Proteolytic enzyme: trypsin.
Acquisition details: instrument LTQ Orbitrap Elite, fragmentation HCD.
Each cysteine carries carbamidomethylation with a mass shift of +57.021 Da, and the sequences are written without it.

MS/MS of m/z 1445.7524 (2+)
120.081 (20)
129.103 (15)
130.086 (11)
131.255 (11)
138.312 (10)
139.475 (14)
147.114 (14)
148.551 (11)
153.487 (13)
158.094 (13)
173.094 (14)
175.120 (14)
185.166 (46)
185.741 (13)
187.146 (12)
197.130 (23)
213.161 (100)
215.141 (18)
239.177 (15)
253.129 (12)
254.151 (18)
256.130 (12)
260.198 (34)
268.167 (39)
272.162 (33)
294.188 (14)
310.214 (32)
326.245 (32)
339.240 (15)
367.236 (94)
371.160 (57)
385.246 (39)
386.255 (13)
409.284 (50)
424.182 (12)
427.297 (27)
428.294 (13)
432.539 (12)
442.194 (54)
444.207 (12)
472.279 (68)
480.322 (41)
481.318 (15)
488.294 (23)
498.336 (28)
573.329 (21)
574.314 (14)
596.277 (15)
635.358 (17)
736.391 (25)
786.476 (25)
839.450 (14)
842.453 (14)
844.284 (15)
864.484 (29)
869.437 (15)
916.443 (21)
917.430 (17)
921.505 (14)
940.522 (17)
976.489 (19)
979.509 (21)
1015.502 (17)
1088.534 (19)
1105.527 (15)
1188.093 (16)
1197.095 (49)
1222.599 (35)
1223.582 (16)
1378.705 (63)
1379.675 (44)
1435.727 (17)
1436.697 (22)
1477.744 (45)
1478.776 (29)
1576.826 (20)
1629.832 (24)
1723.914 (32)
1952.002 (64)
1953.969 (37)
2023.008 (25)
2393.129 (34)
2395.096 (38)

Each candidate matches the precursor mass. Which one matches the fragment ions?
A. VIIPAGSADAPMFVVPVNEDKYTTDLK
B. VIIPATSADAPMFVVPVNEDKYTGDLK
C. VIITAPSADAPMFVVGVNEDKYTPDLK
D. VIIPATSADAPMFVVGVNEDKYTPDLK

Option C, VIITAPSADAPMFVVGVNEDKYTPDLK.

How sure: 99%
Marked peaks: 213.161 -> b(2), 472.279 -> y(4), 1952.002 -> y(17), 1378.705 -> y(12), 371.160 -> internal PSAD, 442.194 -> internal PSADA, 409.284 -> b(4)-H2O, 1197.095 -> y(22)^2, 185.166 -> a(2), 1477.744 -> y(13), 480.322 -> b(5)-H2O, 1222.599 -> y(10), 260.198 -> y(2), 326.245 -> b(3), 1723.914 -> y(15), 864.484 -> y(7), 498.336 -> b(5), 427.297 -> b(4), 2023.008 -> y(18), 736.391 -> y(6), 197.130 -> internal IT-H2O, 979.509 -> y(8), 573.329 -> y(5), 120.081 -> F immonium, 1576.826 -> y(14), 976.489 -> y(17)^2, 215.141 -> internal IT, 1188.093 -> y(22)-H2O^2, 129.103 -> y(1)-H2O, 173.094 -> internal TA, 147.114 -> y(1), 921.505 -> b(10)-H2O, 256.130 -> internal APS, 187.146 -> internal IT-CO, 130.086 -> y(1)-NH3